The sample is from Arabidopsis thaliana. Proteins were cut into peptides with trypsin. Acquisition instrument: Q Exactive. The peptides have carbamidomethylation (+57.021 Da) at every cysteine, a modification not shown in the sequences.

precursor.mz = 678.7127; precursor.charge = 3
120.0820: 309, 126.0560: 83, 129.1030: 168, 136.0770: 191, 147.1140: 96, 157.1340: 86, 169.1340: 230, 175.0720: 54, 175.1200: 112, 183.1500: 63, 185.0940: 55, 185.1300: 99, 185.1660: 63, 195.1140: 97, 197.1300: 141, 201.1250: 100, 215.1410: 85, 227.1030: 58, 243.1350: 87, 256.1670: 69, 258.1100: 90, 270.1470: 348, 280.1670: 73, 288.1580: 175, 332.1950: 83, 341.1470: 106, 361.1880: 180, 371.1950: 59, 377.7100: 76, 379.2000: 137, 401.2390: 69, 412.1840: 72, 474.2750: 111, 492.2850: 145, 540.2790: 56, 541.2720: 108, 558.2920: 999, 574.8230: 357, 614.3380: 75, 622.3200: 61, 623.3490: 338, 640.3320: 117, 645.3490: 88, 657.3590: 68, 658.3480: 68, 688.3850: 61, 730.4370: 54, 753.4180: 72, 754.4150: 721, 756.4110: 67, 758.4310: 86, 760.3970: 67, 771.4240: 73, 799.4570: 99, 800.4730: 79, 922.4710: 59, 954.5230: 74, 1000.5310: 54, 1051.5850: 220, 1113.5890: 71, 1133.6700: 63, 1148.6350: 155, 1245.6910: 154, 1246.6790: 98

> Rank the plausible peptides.
SSLLSSTLPPPSLPVPENAK
Match confidence: confident, 99%

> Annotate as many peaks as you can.
129.1030 = y1-H2O, 147.1140 = y1, 169.1340 = int PV-CO, 175.0720 = b2, 185.0940 = int PS, 195.1140 = int PP, 197.1300 = int PV, 201.1250 = y2-NH3, 215.1410 = int TL, 227.1030 = int PE, 270.1470 = b3-H2O, 288.1580 = b3, 332.1950 = y3, 341.1470 = int PEN, 377.7100 = y7++, 379.2000 = int PPPS, 401.2390 = b4, 412.1840 = int PENA, 492.2850 = int PPPSL, 540.2790 = y5-H2O, 558.2920 = y5, 574.8230 = y11++, 614.3380 = y12-H2O++, 623.3490 = y12++, 640.3320 = y6-NH3, 657.3590 = y6, 658.3480 = b7-H2O, 754.4150 = y7, 771.4240 = b8-H2O, 954.5230 = y9, 1051.5850 = y10, 1148.6350 = y11, 1245.6910 = y12

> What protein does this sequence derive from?
Branched-chain-amino-acid aminotransferase-like protein 2 (At5g27410, Q9ASR4), residues 239 to 258; the same sequence is also encoded elsewhere (other genes: 3).

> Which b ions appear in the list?
b2, b3 and b4.

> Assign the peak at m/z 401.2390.
Ion: b4. m/z: 401.2390. Corresponds to the first 4 residues (SSLL), charge 1+.